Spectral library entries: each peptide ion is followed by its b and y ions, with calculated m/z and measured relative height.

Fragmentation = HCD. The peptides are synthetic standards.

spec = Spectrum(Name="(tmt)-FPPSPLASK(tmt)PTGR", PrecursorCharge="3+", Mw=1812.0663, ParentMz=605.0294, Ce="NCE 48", mzs=[175.12, 232.14, 333.19, 377.24, 394.25, 430.24, 473.29, 474.29, 529.83, 571.34, 578.36, 621.87, 658.38, 670.40, 718.92, 787.50, 874.53, 945.57, 1058.65, 1155.70, 1242.74, 1339.79], intensities=[320, 70, 30, 1000, 20, 310, 110, 110, 60, 20, 250, 100, 230, 120, 40, 30, 80, 100, 40, 80, 40, 50], assignment=["y1", "y2", "y3", "b1", "y5^2", "y4", "y7^2", "b2", "y8^2", "b3", "y9^2", "y10^2", "b4", "y11^2", "y12^2", "y5", "y6", "y7", "y8", "y9", "y10", "y11"])

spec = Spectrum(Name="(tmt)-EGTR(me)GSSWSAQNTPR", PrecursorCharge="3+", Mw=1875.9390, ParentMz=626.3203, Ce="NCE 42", mzs=[175.12, 272.17, 344.20, 359.21, 372.71, 373.22, 416.23, 459.75, 487.26, 517.28, 552.79, 596.30, 615.32, 631.82, 686.36, 695.85, 752.87, 759.87, 773.39, 803.39, 851.92, 959.47, 1046.50, 1133.53, 1190.55, 1262.63], intensities=[500, 820, 180, 270, 50, 190, 200, 220, 340, 330, 210, 970, 400, 750, 540, 780, 580, 260, 1000, 60, 250, 260, 230, 160, 310, 90], assignment=["y1", "y2", "b4^2", "b1", "b5^2", "y3", "b2", "b7^2", "y4", "b3", "b8^2", "b9^2", "y5", "b10^2", "y6", "b11^2", "b12^2", "y14^2", "y7", "b13^2", "b14^2", "y8", "y9", "y10", "y11", "b10"])

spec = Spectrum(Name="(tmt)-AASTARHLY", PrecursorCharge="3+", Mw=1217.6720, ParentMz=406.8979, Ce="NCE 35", mzs=[182.08, 295.17, 301.21, 372.24, 394.23, 459.28, 462.76, 519.31, 560.32, 588.33, 631.36, 659.36, 760.41, 787.46], intensities=[500, 30, 260, 170, 1000, 100, 340, 40, 50, 50, 100, 60, 30, 100], assignment=["y1", "y2", "b1", "b2", "b6^2", "b3", "b7^2", "b8^2", "b4", "y4", "b5", "y5", "y6", "b6"])

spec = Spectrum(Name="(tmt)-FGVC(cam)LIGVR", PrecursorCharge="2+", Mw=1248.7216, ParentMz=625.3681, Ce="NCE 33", mzs=[175.12, 274.19, 331.21, 377.24, 434.26, 444.29, 533.33, 557.38, 693.36, 717.41, 806.44, 816.48, 873.50, 919.53, 976.55, 1075.62], intensities=[1000, 40, 140, 460, 150, 110, 240, 70, 370, 180, 520, 70, 520, 370, 390, 210], assignment=["y1", "y2", "y3", "b1", "b2", "y4", "b3", "y5", "b4", "y6", "b5", "y7", "y8", "b6", "b7", "b8"])

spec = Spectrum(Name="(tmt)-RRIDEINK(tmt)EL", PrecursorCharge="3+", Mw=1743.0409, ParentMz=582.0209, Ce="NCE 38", mzs=[132.10, 271.69, 328.23, 385.75, 450.27, 506.81, 563.83, 618.40, 679.90, 732.45, 770.48, 845.53, 974.57, 1202.68], intensities=[40, 70, 30, 1000, 160, 40, 50, 70, 50, 140, 50, 120, 260, 30], assignment=["y1", "b2^2", "b3^2", "b4^2", "b5^2", "b6^2", "b7^2", "y3", "y9^2", "y4", "b4", "y5", "y6", "y8"])